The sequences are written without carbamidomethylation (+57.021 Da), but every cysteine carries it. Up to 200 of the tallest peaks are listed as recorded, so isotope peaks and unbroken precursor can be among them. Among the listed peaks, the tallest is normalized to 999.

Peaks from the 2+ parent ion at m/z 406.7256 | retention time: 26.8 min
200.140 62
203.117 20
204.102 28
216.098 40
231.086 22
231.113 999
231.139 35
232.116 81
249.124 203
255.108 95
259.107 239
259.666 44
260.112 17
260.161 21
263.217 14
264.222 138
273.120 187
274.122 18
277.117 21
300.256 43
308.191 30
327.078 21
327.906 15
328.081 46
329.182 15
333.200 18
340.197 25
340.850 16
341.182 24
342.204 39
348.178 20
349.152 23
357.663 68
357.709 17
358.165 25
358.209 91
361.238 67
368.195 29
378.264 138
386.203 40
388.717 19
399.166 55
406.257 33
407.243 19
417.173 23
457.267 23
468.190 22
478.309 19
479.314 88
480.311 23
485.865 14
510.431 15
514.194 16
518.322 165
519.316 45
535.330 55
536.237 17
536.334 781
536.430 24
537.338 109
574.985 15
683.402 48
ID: EFGTNIK(+4)
Estimated confidence: 99%
Lower-ranked matches: none
Mods: a SILAC label on K7
Molecular formula: C36H53[2H]4N9O12
Calculated mass: 811.4378 Da
Precursor error: -1.4 ppm
Share of listed intensity explained: 54%
Backbone bonds with an ion: 5 of 6
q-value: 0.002
Stretches of unproven order: I6-K7
Fragment ions:
m/z 216.10: int. TN
m/z 249.12: a2
m/z 255.11: int. GTN-H2O
m/z 259.11: b2-H2O
m/z 259.67: y5-H2O^2
m/z 260.11: b2-H2O 13C
m/z 260.16: y5-NH3^2
m/z 264.22: y2
m/z 273.12: int. GTN
m/z 274.12: int. GTN 13C
m/z 277.12: b2
m/z 329.18: int. TNI
m/z 333.20: y6-H2O^2
m/z 342.20: y6^2
m/z 361.24: y3-NH3
m/z 378.26: y3
m/z 386.20: int. GTNI
m/z 417.17: b4-H2O
m/z 479.31: y4
m/z 518.32: y5-H2O
m/z 536.33: y5
m/z 537.34: y5 13C
m/z 683.40: y6

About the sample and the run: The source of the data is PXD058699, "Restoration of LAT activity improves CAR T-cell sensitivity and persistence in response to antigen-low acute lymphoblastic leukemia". Species sampled: Homo sapiens. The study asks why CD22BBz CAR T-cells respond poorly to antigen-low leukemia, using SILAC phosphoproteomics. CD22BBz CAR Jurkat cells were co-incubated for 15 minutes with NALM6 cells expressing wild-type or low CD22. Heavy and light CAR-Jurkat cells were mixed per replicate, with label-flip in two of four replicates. The digestion used trypsin. Spectra from Q Exactive HF-X, fragmentation method HCD.